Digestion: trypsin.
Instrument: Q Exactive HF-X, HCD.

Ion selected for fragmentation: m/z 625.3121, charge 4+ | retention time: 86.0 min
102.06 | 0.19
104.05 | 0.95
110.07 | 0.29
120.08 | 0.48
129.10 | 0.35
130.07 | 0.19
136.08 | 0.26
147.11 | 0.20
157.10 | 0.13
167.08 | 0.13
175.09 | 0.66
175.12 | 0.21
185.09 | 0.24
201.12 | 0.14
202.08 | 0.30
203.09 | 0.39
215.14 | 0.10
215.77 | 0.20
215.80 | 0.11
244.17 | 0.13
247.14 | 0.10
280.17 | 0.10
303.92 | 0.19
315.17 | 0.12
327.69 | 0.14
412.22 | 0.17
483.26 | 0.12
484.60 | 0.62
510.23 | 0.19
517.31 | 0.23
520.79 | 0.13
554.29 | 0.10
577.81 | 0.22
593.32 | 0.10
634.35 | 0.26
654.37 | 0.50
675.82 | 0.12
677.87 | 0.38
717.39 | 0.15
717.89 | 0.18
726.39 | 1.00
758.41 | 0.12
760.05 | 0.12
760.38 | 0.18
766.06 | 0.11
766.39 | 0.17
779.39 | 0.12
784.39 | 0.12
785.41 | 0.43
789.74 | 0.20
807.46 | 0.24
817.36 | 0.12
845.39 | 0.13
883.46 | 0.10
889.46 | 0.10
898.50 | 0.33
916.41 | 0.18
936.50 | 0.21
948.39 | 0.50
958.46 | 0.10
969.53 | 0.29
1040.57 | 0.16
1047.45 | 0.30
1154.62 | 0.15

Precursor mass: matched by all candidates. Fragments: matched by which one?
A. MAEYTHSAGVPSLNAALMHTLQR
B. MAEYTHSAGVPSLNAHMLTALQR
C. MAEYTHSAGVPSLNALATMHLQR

A: MAEYTHSAGVPSLNAALMHTLQR. Matched ions (b and y): 21 for A, 16 for B and 17 for C.

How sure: 99%
What each peak is:
102.06  imm E
104.05  imm M
110.07  imm H
129.10  GV-CO internal
136.08  imm Y
157.10  GV internal
167.08  PS-H2O internal
175.09  a2
175.12  y1
185.09  PS internal
201.12  SL internal
203.09  b2
215.14  TL internal
315.17  SLN internal
327.69  y5²⁺
412.22  PSLN internal
484.60  y13³⁺
517.31  y4
520.79  y9²⁺
554.29  PSLNAA internal
577.81  y10²⁺
634.35  y11²⁺
654.37  y5
677.87  y12²⁺
717.39  y13-H2O²⁺
717.89  y13-NH3²⁺
726.39  y13²⁺
766.06  y21³⁺
766.39  y21³⁺ iso1
785.41  y6
789.74  y22³⁺
883.46  y17²⁺
898.50  y7
948.39  b9
969.53  y8
1040.57  y9
1047.45  b10
1154.62  y10